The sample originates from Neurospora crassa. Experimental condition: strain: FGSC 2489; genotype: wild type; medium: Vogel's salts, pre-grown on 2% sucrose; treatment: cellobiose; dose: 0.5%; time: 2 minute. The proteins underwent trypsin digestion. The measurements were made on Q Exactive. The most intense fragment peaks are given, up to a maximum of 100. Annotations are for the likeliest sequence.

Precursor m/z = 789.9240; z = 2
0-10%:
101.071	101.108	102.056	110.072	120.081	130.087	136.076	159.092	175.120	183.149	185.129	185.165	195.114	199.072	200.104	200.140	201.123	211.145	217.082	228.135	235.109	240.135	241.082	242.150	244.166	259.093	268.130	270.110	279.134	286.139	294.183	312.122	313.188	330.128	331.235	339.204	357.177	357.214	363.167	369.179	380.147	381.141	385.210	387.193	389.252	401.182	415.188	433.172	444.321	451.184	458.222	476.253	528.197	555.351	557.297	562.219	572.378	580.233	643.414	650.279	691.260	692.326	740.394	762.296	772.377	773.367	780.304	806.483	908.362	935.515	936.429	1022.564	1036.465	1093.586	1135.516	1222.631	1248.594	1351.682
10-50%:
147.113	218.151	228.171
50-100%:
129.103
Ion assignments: 147.113 is y_1 +K; 218.151 is y_2 +A; 331.235 is y_3 +L; 444.321 is y_4 +I; 572.378 is y_5 +Q; 643.414 is y_6 +A; 806.483 is y_7 +Y; 935.515 is y_8 +E; 1022.564 is y_9 +S; 1093.586 is y_10 +A; 1222.631 is y_11 +E; 1351.682 is y_12 +E; 740.394 is y_13++ +K; 228.171 is b_2 +VK; 357.214 is b_3 +E; 557.297 is b_5 +EA; 773.367 is b_7 +SE; 387.193 is b_7++; 936.429 is b_8 +Y; 1135.516 is b_10 +AQ; 1248.594 is b_11 +I; 129.103 is y_1-H2O; 130.087 is y_1-NH3; 200.140 is y_2-H2O; 201.123 is y_2-NH3; 555.351 is y_5-NH3; 211.145 is b_2-NH3; 339.204 is b_3-H2O; 312.122 is EEA-H2O internal; 313.188 is AQI internal; 330.128 is EEA internal; 363.167 is YAQ internal; 380.147 is SEY internal; 451.184 is ASEY internal; 458.222 is KEEA internal; 476.253 is YAQI internal; 101.071 is imm. Q; 101.108 is imm. K; 102.056 is imm. E; 136.076 is imm. Y
Possible sequences:
1) VKEEASEYAQILAK - 99%
Molecular formula: C70H115N17O24; Error: +2.1 ppm; Share of listed intensity explained: 70%; Cleavages seen: 13 of 13; Organism: Neurospora crassa